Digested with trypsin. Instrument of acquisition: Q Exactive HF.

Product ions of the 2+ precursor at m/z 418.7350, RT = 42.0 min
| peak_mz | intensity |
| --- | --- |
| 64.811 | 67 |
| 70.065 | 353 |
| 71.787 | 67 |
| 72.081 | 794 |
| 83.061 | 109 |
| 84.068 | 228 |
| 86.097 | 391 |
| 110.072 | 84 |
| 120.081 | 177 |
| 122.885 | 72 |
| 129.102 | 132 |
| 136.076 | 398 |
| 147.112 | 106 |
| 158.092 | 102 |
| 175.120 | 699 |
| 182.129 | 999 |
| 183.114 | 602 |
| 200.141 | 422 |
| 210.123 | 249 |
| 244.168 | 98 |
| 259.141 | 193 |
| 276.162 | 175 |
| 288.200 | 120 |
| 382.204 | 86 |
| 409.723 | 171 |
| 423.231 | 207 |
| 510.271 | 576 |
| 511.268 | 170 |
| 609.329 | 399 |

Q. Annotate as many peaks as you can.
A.
175.120 y1 +R
276.162 y2 +T
423.231 y3 +F
510.271 y4 +S
609.329 y5 +V
158.092 y1-NH3
259.141 y2-NH3
210.123 b2-H2O
200.141 a2
409.723 prec-H2O++
72.081 imm(V)
120.081 imm(F)

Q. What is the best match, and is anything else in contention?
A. QVVSFTR
Probability correct: 99%